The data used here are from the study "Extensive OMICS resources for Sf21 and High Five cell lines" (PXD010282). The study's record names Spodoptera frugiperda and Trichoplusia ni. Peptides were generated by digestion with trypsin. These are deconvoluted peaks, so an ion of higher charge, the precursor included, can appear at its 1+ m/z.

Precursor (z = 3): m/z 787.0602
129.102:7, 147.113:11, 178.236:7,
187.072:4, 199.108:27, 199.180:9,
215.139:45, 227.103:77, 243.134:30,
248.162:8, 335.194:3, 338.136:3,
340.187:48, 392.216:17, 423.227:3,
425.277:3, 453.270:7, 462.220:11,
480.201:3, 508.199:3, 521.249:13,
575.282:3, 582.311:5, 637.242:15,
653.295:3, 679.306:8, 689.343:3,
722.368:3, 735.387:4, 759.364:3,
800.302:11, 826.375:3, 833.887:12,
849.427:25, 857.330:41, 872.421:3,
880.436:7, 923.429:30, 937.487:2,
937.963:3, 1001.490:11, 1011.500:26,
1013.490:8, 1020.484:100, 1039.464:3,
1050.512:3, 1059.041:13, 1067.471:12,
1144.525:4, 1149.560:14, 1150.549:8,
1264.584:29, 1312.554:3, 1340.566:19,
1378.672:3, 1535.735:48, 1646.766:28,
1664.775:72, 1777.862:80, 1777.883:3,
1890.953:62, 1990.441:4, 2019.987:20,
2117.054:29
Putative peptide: IEPEIIEGTIDHYNTLEGSTK
Confidence: almost certain
Next best: nothing close
Molecular formula: C103H163N25O38
Calculated mass: 2358.1591 Da
Intensity explained: 67%
Bonds covered: 16 of 20
Source protein: Tubulin glycylase 3C (LOC113508846, A0A7E5X3L3)
Protein positions: 683-703
Species: Trichoplusia ni
Precursor neutral mass: 2358.159 Da
Matched peaks: 129.102 = y1-18, 147.113 = y1, 187.072 = internal EG, 199.108 = internal EP-28, 215.139 = a2, 227.103 = internal EP, 243.134 = b2, 248.162 = y2, 335.194 = y3, 340.187 = b3, 392.216 = y4, 453.270 = internal PEII, 521.249 = y5, 575.282 = y10^2, 582.311 = b5, 689.343 = y12^2, 735.387 = y7, 759.364 = y14-18^2, 849.427 = y8, 880.436 = y16-18^2, 1001.490 = y18-18^2, 1050.512 = y19-17^2, 1059.041 = y19^2, 1149.560 = y10, 1264.584 = y11, 1535.735 = y14, 1646.766 = y15-18, 1664.775 = y15, 1777.862 = y16, 1890.953 = y17, 2019.987 = y18, 2117.054 = y19